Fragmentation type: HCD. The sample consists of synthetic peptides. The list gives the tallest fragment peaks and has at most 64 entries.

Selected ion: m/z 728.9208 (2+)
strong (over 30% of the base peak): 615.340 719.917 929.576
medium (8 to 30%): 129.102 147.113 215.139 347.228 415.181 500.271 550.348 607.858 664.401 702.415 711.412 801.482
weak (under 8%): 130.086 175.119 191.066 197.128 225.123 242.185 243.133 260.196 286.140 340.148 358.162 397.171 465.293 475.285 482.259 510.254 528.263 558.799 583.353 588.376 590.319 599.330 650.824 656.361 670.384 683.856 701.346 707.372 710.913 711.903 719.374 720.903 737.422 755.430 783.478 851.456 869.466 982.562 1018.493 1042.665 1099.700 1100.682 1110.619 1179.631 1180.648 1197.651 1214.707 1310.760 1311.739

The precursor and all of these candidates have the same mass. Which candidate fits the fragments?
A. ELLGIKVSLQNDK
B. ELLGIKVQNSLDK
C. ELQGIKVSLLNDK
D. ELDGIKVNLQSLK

ELDGIKVNLQSLK, choice D. Matched b and y ions stand at 5 for A, 5 for B, 5 for C and 26 for D.

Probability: 99%
Annotation:
precursor-H2O++	719.917
y8+	929.576
y10++	550.348
y11++	607.858
y7+	801.482
y6+	702.415
y1+	147.113
y1-H2O+	129.102
a2+	215.139
y12++	664.401
y3+	347.228
b4+	415.181
a5+	500.271
y2+	260.196
y11+	1214.707
b4-H2O+	397.171
b5+	528.263
b2-H2O+	225.123
y8++	465.293
y10+	1099.700
b3-H2O+	340.148
b7+	755.430
b11-H2O++	590.319
b11++	599.330
b2+	243.133
y4+	475.285
b11+	1197.651
y12-NH3+	1310.760
y1-NH3+	130.086
y5+	588.376
b9+	982.562
b11-H2O+	1179.631
y7-H2O+	783.478
b7-H2O+	737.422
b10+	1110.619
y9+	1042.665
b5-H2O+	510.254
b8+	869.466
b3+	358.162
b6+	656.361
y2-H2O+	242.185
LDG internal	286.140
b8-H2O+	851.456